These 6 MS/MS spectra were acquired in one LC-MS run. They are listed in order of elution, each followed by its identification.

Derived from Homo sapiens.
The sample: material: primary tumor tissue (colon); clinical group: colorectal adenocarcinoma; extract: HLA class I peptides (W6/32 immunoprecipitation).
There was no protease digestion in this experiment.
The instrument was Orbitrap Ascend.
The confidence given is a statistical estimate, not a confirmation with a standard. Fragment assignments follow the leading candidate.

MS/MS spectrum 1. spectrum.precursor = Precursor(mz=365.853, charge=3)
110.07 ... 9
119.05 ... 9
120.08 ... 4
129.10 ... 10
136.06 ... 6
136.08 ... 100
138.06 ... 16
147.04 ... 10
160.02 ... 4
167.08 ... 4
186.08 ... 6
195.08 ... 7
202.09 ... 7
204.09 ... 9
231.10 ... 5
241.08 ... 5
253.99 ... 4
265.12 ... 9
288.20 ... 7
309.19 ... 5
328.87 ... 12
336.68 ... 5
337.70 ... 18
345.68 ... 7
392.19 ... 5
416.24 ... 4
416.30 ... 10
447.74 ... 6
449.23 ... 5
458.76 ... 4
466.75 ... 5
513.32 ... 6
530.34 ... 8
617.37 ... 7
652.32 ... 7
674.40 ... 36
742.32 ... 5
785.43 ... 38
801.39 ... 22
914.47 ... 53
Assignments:
136.08: immonium Y
914.47: y(8)-H2O
785.43: y(7)-H2O
674.40: y(6)
337.70: y(6)^2
416.30: y(3)
265.12: a(2)
530.34: y(4)
617.37: y(5)
288.20: y(2)
513.32: y(4)-NH3
466.75: y(8)^2
309.19: y(5)^2
Ranked matches: {"YEEGSNKRL": "99%"}
Species: Homo sapiens

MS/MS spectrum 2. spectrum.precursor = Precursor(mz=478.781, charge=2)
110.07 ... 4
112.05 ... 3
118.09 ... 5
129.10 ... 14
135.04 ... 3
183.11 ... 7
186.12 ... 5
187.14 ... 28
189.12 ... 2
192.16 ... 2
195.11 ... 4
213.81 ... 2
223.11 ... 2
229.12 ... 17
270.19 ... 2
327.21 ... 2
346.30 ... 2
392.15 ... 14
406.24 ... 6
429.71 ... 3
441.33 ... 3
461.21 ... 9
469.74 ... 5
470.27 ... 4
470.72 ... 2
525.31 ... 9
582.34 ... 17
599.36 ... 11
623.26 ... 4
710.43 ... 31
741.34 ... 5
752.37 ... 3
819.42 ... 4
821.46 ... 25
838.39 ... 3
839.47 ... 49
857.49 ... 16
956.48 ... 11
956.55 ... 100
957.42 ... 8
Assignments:
956.55: p
839.47: b(8)
710.43: b(7)
821.46: b(8)-H2O
229.12: y(2)-H2O
582.34: b(6)
525.31: b(5)
118.09: y(1)
327.21: b(3)
270.19: b(2)
Ranked matches: {"RLGPTGKEV": "99%"}
Species: Homo sapiens

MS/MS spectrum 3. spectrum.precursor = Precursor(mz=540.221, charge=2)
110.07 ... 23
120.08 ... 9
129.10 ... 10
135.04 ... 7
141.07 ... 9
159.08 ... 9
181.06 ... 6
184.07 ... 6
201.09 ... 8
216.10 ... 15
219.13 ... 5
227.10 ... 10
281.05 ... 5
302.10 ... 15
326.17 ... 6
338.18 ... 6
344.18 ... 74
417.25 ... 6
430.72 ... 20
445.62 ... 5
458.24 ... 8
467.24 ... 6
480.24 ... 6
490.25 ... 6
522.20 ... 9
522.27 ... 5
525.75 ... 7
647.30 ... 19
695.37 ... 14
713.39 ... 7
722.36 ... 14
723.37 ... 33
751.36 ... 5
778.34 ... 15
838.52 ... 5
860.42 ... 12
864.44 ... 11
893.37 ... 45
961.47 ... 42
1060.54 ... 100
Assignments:
893.37: y(7)
647.30: y(5)
302.10: b(3)
778.34: y(6)
159.08: a(2)
417.25: y(3)
Ranked matches: {"GEDMDDERL": "99%"}

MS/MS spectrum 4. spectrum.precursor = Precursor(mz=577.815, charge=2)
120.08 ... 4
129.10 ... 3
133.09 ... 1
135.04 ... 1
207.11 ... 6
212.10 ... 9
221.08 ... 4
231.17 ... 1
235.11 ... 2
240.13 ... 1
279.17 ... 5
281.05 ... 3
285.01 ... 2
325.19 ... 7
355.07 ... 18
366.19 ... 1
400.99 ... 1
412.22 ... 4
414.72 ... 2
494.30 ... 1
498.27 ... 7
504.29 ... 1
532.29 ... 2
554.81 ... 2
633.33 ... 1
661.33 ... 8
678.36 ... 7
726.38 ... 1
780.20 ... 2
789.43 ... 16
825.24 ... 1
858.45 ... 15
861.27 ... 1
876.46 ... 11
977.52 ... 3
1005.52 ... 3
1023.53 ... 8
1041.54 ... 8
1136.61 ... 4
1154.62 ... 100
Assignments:
1154.62: p
789.43: b(6)
858.45: b(7)-H2O
876.46: b(7)
661.33: b(5)
1023.53: b(8)
279.17: y(2)
120.08: immonium F
1005.52: b(8)-H2O
532.29: b(4)
504.29: a(4)
494.30: y(4)
633.33: a(5)
Ranked matches: {"REFVEKSFL": "99%"}
Species: Homo sapiens

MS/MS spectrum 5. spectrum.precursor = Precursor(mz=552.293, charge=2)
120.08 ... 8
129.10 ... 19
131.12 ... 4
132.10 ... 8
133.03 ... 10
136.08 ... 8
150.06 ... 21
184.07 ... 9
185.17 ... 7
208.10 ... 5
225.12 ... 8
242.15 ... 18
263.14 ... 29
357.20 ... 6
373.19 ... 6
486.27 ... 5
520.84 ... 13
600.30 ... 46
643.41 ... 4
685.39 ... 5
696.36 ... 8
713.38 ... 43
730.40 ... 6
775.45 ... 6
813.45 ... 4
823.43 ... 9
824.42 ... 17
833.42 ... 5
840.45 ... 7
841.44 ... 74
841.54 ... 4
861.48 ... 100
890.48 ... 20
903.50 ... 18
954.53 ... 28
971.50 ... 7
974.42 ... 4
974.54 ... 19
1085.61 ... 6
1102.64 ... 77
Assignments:
841.44: b(7)
600.30: b(5)
713.38: b(6)
263.14: y(2)
954.53: b(8)
150.06: y(1)
242.15: int(IQ)
824.42: b(7)-NH3
823.43: b(7)-H2O
696.36: b(6)-NH3
373.19: y(3)-H2O
357.20: b(6)^2
685.39: a(6)
813.45: a(7)
Ranked matches: {"KEDQVIQLM": "99%"}
Species: Homo sapiens

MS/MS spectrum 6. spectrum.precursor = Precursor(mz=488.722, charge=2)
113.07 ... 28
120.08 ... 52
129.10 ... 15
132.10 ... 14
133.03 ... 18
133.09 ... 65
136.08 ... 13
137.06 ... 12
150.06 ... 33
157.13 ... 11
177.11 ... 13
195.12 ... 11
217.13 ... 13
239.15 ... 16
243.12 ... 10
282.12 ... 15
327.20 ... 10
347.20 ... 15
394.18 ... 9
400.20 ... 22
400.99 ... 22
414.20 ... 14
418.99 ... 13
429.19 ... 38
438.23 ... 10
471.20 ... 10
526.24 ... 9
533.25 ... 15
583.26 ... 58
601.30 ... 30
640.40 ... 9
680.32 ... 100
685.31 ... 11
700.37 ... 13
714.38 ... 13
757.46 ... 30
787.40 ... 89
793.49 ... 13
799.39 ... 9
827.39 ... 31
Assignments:
680.32: b(7)
583.26: b(6)
120.08: immonium F
429.19: b(4)
150.06: y(1)
827.39: b(8)
282.12: b(3)
414.20: b(8)^2
799.39: a(8)
526.24: b(5)
394.18: y(3)
Ranked matches: {"GSHFPGPFM": "99%"}
Species: Homo sapiens